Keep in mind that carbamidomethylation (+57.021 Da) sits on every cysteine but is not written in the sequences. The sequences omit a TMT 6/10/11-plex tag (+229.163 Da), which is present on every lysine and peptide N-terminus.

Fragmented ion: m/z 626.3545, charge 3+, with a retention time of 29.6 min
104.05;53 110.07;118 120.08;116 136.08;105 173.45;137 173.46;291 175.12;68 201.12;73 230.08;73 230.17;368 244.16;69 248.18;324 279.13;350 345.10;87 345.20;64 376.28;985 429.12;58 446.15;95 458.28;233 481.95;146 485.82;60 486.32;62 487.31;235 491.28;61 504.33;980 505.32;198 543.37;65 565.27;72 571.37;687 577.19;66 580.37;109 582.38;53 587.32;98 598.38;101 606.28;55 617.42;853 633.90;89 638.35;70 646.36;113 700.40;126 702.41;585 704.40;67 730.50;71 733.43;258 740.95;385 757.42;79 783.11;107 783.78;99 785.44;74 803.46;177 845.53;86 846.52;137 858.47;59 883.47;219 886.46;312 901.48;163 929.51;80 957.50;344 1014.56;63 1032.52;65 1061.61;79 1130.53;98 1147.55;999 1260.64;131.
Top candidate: DLIMTNDDILQK
Chance of being right: 0.99
PTMs: only the fixed ones | Elemental formula: C76[13C]8H143N17[15N]2O26S | Calculated mass: 1876.0381 Da | Bond coverage: 10 of 11 | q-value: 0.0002 | Source protein: Armadillo repeat-containing protein 8 (ARMC8, Q8IUR7) | Position in protein: 591-602 | Species: Homo sapiens | Measured neutral mass: 1876.042 Da | Residues the ladder does not order: N6-D7
Peak labels: 376.28 -> y1; 504.33 -> y2; 617.42 -> y3; 730.50 -> y4; 845.53 -> y5; 345.20 -> b1; 458.28 -> b2; 571.37 -> b3; 702.41 -> b4; 803.46 -> b5; 1032.52 -> b7; 1147.55 -> b8; 1260.64 -> b9; 486.32 -> y2-H2O; 487.31 -> y2-NH3; 244.16 -> y2-NH3++; 785.44 -> b5-H2O; 1130.53 -> b8-NH3; 543.37 -> a3; 230.08 -> ND internal; 345.10 -> NDD internal; 446.15 -> TNDD internal; 104.05 -> Imm-M; 230.17 -> tag ion

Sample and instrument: The origin of the sample is Homo sapiens. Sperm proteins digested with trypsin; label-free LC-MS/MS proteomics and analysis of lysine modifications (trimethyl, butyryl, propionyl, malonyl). Sample details: material: sperm from semen; clinical group: normal. The enzyme used for digestion was trypsin. Instrument: Orbitrap Fusion (fragmentation by HCD).